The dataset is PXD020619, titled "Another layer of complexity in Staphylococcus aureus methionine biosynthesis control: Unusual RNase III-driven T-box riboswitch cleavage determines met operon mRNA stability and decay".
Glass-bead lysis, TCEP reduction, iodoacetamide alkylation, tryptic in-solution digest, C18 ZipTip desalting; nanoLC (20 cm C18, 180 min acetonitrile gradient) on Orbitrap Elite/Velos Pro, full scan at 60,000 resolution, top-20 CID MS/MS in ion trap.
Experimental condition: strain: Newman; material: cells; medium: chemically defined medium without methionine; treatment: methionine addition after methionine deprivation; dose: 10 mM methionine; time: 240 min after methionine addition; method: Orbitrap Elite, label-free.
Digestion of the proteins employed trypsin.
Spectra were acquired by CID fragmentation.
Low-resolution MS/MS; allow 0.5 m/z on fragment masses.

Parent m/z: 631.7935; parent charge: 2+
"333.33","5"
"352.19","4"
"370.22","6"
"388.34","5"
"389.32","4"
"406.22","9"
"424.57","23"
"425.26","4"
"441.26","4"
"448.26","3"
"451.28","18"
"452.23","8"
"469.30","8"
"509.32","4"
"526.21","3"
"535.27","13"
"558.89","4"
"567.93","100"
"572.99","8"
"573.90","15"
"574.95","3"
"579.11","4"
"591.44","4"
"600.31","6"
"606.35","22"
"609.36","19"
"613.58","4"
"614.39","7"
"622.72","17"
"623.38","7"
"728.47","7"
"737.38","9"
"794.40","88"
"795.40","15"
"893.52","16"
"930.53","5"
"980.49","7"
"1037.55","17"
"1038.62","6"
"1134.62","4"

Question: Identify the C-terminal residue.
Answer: That is arginine (R).

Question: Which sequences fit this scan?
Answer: [Carbamidomethyl]-APGSVGMASDASR
Certainty: very likely

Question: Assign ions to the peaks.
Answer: y12(2+) (567.93) | y8 (794.40) | y6 (606.35) | b5-H2O (451.28) | precursor-H2O(2+) (622.72) | y11 (1037.55) | y9 (893.52) | y8 13C (795.40) | y5 (535.27) | y7 (737.38) | b5 (469.30) | y10 (980.49) | b8 (728.47) | y11 13C (1038.62) | b4 (370.22) | y3 (333.33) | b10 (930.53) | a5 (441.26) | b6-NH3 (509.32) | b4-H2O (352.19) | y12 (1134.62) | b6 (526.21) | y4 (448.26)

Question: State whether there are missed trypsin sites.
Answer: Zero missed sites.

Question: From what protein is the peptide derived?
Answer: Large ribosomal subunit protein uL3 (rplC, A6QJ92), residues 150 to 162.

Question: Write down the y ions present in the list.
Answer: y3, y4, y5, y6, y7, y8, y9, y10, y11 and y12.